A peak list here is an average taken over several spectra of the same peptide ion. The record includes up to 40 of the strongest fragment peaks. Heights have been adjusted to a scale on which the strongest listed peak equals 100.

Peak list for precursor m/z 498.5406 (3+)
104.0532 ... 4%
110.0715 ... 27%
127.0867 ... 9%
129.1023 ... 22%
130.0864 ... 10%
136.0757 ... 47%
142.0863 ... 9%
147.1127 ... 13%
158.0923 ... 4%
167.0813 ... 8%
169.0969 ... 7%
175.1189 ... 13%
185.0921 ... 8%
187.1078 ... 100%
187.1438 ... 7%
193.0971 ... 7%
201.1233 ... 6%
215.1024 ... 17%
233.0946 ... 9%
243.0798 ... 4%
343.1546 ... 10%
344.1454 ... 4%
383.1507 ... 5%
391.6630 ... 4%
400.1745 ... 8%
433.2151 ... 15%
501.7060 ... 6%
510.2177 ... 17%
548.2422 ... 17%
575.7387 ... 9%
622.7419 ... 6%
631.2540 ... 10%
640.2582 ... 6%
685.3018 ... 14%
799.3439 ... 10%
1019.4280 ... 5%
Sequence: DVEMGYNHDSNGR
Confidence: near certain
PTMs: none
Calculated monoisotopic mass: 1492.6001 Da
Explained intensity: 73%
Protein match: Phospholipase A1 (pldA, P0A921)
Protein positions: 155-167
Species: Escherichia coli
Stretches of unproven order: D1-V2, G5-Y6, S10-G12
What each peak is: a2 (187.1078); immonium Y (136.0757); immonium H (110.0715); b2 (215.1024); y5 (548.2422); y9++ (510.2177); y4 (433.2151); y6 (685.3018); y1 (175.1189); y6++ (343.1546); y7 (799.3439); y11-H2O++ (631.2540); y10++ (575.7387); y7++ (400.1745); y11++ (640.2582); y9-NH3++ (501.7060); y9 (1019.4280); immonium M (104.0532); y1-NH3 (158.0923); y7-NH3++ (391.6630); b3 (344.1454)

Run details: The sample was sourced from Escherichia coli. Fragmentation was carried out by HCD.